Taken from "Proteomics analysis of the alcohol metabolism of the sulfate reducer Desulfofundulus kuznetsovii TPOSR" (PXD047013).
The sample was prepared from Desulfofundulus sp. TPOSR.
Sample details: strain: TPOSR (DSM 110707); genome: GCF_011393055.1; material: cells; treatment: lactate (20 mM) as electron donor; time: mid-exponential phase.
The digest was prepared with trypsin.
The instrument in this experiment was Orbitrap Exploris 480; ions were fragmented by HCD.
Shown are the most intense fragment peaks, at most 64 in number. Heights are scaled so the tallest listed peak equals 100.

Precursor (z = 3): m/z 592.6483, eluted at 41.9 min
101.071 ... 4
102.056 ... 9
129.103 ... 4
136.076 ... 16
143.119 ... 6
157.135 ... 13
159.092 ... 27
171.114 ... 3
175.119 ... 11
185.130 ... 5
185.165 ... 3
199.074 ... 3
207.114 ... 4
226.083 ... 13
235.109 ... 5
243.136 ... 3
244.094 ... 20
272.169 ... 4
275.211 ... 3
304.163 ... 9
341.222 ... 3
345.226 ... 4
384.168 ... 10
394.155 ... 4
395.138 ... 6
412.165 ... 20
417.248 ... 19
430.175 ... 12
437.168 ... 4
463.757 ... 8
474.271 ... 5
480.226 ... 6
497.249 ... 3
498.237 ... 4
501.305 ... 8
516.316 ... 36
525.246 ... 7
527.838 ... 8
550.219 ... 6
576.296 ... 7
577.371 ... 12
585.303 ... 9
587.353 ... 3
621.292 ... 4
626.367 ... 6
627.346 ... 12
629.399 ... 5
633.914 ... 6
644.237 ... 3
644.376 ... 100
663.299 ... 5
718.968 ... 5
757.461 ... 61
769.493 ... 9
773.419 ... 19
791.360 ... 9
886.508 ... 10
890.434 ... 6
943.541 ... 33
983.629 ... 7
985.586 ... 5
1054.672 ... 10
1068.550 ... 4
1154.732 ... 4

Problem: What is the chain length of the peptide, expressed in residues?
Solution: It contains 16 residues.

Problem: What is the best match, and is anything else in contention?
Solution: YGAEEIQVLEGLEAVR (0.98)

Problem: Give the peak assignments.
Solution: 175.119 [y1], 345.226 [y3], 474.271 [y4], 587.353 [y5], 644.376 [y6], 773.419 [y7], 886.508 [y8], 985.586 [y9], 550.219 [b5], 663.299 [b6], 791.360 [b7], 890.434 [b8], 626.367 [y6-H2O], 627.346 [y6-NH3], 341.222 [internal-IQV], 101.071 [imm(Q)], 102.056 [imm(E)], 136.076 [imm(Y)]
Probable second peptide in the scan: ALYASDPLTGLIVAGALIKPEKK, 4+, precursor 592.86. Ions: 185.130 [b2], 275.211 [y2], 501.305 [y4], 621.292 [b6], 629.399 [y5], 983.629 [y9], 1054.672 [y10]